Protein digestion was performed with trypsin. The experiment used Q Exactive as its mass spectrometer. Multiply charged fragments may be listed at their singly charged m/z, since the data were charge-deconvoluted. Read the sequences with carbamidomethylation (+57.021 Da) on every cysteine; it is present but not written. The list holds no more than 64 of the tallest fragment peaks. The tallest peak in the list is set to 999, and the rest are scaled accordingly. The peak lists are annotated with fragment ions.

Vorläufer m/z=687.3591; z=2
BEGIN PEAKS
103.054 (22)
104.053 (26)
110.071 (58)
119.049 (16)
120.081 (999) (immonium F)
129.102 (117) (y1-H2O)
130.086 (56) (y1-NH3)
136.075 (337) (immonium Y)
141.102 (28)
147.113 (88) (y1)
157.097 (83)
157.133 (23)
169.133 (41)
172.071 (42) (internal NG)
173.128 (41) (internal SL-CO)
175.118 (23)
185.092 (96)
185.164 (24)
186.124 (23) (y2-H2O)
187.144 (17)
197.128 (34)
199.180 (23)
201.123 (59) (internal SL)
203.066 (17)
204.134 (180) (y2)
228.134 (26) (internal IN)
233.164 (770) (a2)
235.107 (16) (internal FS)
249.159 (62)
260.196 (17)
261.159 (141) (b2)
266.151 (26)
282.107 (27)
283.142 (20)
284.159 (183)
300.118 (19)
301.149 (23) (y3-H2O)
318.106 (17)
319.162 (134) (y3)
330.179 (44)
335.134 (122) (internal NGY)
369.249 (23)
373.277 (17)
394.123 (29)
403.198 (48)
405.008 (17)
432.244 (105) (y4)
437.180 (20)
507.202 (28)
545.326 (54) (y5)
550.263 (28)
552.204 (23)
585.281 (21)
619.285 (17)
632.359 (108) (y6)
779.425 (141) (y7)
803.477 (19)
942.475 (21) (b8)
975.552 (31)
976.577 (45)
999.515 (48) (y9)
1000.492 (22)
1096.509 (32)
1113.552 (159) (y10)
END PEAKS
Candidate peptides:
- FINGYFSLLDGK: very high
Mods: none; Monoisotopic mass: 1372.7027 Da; Precursor error: +0.7 ppm; Bonds covered: 9 of 11